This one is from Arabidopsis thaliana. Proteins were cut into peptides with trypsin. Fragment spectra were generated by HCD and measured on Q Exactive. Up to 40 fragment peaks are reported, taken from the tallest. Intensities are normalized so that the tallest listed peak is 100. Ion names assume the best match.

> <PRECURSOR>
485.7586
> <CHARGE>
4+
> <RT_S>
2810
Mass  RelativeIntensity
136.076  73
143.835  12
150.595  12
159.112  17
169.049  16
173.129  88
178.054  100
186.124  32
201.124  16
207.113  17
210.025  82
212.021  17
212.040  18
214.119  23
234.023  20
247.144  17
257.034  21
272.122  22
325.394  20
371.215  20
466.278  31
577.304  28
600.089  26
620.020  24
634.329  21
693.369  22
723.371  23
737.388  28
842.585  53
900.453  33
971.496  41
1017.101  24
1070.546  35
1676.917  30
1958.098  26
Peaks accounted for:
466.278	y_3 +YRK
737.388	y_6 +AAE
900.453	y_7 +Y
971.496	y_8 +A
1070.546	y_9 +V
201.124	b_2 +SL
577.304	y_4-H2O
173.129	a_2
272.122	int(AAE)
136.076	immonium Y
Match: SLPDSEKIVAYAAEYRK (90%)
Mods: none
Elemental formula: C87H138N22O28
Theoretical neutral mass: 1939.0051 Da
Mass error: +0.1 ppm
Explained intensity: 36%
Bonds covered: 6 of 16
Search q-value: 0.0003
Residues whose order the peaks leave open: S1-L2, P3-I8, A12-E14, Y15-K17